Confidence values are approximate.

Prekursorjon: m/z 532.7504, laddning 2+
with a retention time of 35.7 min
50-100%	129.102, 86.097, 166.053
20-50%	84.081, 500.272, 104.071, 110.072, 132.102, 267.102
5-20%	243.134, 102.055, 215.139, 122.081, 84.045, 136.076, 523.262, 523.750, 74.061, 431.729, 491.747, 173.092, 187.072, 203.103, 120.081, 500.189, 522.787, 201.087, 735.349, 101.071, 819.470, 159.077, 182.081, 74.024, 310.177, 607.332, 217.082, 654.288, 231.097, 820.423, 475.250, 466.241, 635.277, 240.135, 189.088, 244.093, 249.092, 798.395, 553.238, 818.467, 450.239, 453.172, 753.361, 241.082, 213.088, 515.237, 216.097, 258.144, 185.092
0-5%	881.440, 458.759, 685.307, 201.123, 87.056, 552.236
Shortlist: {"[-17.0265]-QESTKQLTM[+15.9949]": "fair"}
Measured neutral mass: 1063.486 Da
Fragment matches: 74.06 [imm(T)]; 84.05 [a(1)]; 84.08 [imm(K-NH3)]; 86.10 [imm(L/I)]; 101.07 [imm(Q)]; 102.06 [imm(E)]; 166.05 [y(1)]; 203.10 [y(2)-CH4SO]; 213.09 [a(2)]; 241.08 [b(2)]; 249.09 [y(2)-H2O]; 267.10 [y(2)]; 523.75 [precursor-H2O++]; 685.31 [b(6)]; 798.40 [b(7)]; 881.44 [b(8)-H2O]

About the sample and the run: Species of origin: Homo sapiens. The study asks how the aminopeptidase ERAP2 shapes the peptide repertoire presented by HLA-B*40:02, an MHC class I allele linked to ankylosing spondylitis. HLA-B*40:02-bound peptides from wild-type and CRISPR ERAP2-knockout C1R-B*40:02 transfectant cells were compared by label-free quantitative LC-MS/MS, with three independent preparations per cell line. Conditions of this sample: strain: HMy2.C1R transfected with HLA-B*40:02; material: B lymphoblastoid cells; extract: HLA class I-bound peptides (W6/32 immunoaffinity, acid elution). There was no protease digestion in this experiment. How were the spectra acquired? On Q Exactive, using HCD.